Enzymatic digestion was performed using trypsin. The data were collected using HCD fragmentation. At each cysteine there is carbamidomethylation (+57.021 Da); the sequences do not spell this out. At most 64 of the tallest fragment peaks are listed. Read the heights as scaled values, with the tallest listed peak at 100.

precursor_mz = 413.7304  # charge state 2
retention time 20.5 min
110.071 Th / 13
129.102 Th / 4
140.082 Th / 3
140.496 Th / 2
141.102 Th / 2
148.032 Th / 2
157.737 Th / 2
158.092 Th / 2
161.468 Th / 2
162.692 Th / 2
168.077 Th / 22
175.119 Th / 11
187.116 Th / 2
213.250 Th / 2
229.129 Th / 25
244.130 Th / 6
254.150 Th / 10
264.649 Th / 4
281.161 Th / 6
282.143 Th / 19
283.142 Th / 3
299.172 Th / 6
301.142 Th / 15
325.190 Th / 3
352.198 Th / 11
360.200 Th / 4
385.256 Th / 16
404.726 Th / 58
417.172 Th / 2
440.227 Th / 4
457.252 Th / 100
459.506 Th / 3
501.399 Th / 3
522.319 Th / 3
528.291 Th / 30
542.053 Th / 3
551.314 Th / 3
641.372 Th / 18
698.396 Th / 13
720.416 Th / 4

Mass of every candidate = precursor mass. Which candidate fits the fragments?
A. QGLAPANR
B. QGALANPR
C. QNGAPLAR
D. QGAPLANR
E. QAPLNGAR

Choice A, QGLAPANR. Per candidate, the matched b and y ions number 9 for A, 5 for B, 2 for C, 4 for D and 2 for E.

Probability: 99%
Peak labels: 158.092 is a2, 168.077 is b2-H2O, 175.119 is y1, 229.129 is y4^2+, 264.649 is y5^2+, 281.161 is b3-H2O, 282.143 is b3-NH3, 283.142 is int PAN, 299.172 is b3, 352.198 is b4-H2O, 360.200 is y3, 404.726 is precursor-H2O^2+, 440.227 is y4-NH3, 457.252 is y4, 528.291 is y5, 641.372 is y6, 698.396 is y7